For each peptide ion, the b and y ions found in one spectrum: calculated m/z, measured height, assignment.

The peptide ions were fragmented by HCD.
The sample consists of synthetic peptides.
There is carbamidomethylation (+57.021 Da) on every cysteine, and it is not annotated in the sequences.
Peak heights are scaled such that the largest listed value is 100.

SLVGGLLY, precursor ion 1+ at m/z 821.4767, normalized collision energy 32
182.081   7% "y1";
201.123   100% "b2";
295.165   78% "y2";
300.192   31% "b3";
357.213   13% "b4";
414.235   82% "b5";
522.292   4% "y5";
527.319   96% "b6";
621.361   9% "y6";
640.403   18% "b7"

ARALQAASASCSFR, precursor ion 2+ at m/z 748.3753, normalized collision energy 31
175.119   58% "y1";
228.146   29% "b2";
299.183   7% "b3";
409.219   6% "y3";
412.267   8% "b4";
540.325   10% "b5";
569.250   6% "y4";
611.362   8% "b6";
656.282   10% "y5";
682.399   17% "b7";
712.857   8% "y13++";
769.432   10% "b8";
814.351   47% "y7";
840.469   23% "b9";
885.388   50% "y8";
927.501   30% "b10";
956.425   100% "y9";
1084.484   58% "y10";
1087.531   17% "b11";
1174.563   23% "b12";
1197.568   27% "y11";
1268.605   69% "y12";
1321.632   21% "b13"

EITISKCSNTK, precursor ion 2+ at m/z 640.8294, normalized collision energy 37
147.113   14% "y1";
243.134   34% "b2";
248.160   12% "y2";
344.182   18% "b3";
362.203   9% "y3";
369.184   2% "y6++";
412.700   16% "y7++";
449.235   21% "y4";
469.242   7% "y8++";
519.766   21% "y9++";
576.308   4% "y10++";
609.266   49% "y5";
737.361   24% "y6";
824.393   100% "y7";
832.423   2% "b7";
919.455   4% "b8";
937.477   28% "y8";
1038.525   46% "y9"

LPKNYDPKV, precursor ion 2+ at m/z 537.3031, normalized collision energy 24
211.144   3% "b2";
246.181   3% "y2";
339.239   2% "b3";
343.234   93% "y3";
432.235   8% "y7++";
478.764   14% "b8++";
480.761   17% "y8++";
731.372   100% "b6";
735.367   3% "y6";
828.425   1% "b7";
863.462   4% "y7";
960.515   2% "y8"